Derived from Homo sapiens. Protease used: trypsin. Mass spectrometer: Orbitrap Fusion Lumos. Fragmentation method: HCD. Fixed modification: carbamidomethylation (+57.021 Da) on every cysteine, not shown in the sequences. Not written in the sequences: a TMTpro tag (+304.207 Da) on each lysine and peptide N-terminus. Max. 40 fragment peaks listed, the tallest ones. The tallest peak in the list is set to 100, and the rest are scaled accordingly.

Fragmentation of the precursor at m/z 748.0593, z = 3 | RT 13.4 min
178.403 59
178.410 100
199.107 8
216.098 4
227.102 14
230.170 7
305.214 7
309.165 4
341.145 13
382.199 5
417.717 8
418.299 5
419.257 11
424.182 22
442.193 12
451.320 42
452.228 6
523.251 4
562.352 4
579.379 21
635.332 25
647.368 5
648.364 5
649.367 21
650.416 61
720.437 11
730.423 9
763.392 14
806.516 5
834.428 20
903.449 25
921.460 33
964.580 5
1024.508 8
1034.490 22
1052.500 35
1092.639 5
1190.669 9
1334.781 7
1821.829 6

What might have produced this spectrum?
NTDQASMPENTVAQK, very strong

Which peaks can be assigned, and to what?
internal PE-CO = 199.107; internal NT = 216.098; internal PE = 227.102; whole tag = 305.214; internal PEN = 341.145; b_1 = 419.257; internal PENT = 442.193; y_1 = 451.320; y_2-NH3 = 562.352; y_2 = 579.379; b_3 = 635.332; y_3 = 650.416; b_4 = 763.392; b_5 = 834.428; b_6-H2O = 903.449; b_6 = 921.460; y_6 = 964.580; a_7 = 1024.508; b_7-H2O = 1034.490; b_7 = 1052.500; y_8 = 1190.669

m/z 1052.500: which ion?
The ion observed at m/z 1052.500 is b_7. It represents the first 7 residues (NTDQASM), charge 1+.